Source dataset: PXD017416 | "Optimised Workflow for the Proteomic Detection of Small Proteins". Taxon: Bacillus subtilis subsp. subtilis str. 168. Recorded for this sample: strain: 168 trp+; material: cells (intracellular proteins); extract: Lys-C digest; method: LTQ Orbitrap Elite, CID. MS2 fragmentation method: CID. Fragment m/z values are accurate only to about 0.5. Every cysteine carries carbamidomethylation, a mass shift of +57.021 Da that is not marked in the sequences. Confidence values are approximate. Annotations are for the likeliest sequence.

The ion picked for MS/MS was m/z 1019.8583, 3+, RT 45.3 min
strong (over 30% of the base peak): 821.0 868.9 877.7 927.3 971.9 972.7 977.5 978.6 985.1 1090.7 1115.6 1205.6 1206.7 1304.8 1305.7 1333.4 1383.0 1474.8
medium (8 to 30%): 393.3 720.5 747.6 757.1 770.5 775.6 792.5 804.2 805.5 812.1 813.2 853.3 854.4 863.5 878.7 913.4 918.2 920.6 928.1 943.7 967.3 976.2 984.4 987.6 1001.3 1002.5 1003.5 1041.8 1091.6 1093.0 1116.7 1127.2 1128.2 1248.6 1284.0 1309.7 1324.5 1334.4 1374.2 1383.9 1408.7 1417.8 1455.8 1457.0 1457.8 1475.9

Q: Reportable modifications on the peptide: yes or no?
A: No reportable modification.

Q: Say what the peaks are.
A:
y9	977.5
y12	1304.8
b18++	877.7
y11	1205.6
b27++	1333.4
b19++	927.3
b10	1115.6
y9 iso1	978.6
b17++	821.0
b28++	1383.0
y12 iso1	1305.7
y10	1090.7
y20++	971.9
y14	1474.8
y11 iso1	1206.7
b9	987.6
b10 iso1	1116.7
b16++	792.5
b23++	1127.2
b26++	1284.0
y8	920.6
y19++	943.7
b17-H2O++	812.1
y7	805.5
y14 iso1	1475.9
b13-NH3	1309.7
b19-H2O++	918.2
y10 iso1	1091.6
y3	393.3
b15++	757.1
b14 or y29++	1455.8
y13	1417.8
y22++	1093.0

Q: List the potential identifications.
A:
  FPTSGERVLQGPGEGAGIVDIGDNQAVVFK | 99%

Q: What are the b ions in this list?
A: b9, b10, b15, b16, b17, b18, b19, b23, b26, b27 and b28.

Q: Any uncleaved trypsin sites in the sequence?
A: After R7; 1 in total.

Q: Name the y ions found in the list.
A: y3, y7, y8, y9, y10, y11, y12, y13, y14, y19, y20 and y22.

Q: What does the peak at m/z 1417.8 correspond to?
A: The peak at m/z 1417.8 is y13: the last 13 residues (IVDIGDNQAVVFK), charge 1+.